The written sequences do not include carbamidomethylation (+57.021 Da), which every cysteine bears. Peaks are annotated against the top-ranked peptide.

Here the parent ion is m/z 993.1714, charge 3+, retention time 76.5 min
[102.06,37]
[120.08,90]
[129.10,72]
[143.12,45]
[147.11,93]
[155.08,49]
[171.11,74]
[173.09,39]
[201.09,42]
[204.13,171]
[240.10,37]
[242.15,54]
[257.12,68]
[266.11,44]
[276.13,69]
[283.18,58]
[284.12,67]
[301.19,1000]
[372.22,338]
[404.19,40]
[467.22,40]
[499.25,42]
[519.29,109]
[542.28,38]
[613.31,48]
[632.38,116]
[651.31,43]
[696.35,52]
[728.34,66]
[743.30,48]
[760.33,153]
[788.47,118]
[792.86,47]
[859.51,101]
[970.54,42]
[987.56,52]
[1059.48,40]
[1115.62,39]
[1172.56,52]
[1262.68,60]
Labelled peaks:
y1+ +K	147.11
y2+ +G	204.13
y3+ +P	301.19
y4+ +A	372.22
y5+ +F	519.29
y6+ +L	632.38
y8+ +GV	788.47
y9+ +A	859.51
y10+ +Q	987.56
y11+ +Q	1115.62
y12+ +F	1262.68
b2+ +AV	171.11
b3+ +A	242.15
b6+ +EGA	499.25
b8+ +NM[Oxidation]	760.33
b11+ +PTT	1059.48
b12+ +I	1172.56
y1-H2O+	129.10
y3-H2O+	283.18
y10-NH3+	970.54
b8-NH3+	743.30
a2+	143.12
int. PG	155.08
int. AT	173.09
int. AE	201.09
int. QQ	257.12
int. FQ	276.13
int. FQQ	404.19
int. PTTIE	542.28
imm(E)	102.06
imm(F)	120.08
Likeliest peptide: AVAEGANM[Oxidation]PTTIEATELFQQAGVLFAPGK (prob. 99%)
Modifications: oxidation on M8 | Intensity explained: 88% | Bonds covered: 17 of 28 | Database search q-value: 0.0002 | Residues whose order the peaks leave open: A1-V2, E4-A6, N7-M8, P9-T11, E13-L17, G22-V23

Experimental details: The proteins had been digested by trypsin. Peptides were fragmented with HCD and the spectra were recorded on Q Exactive HF.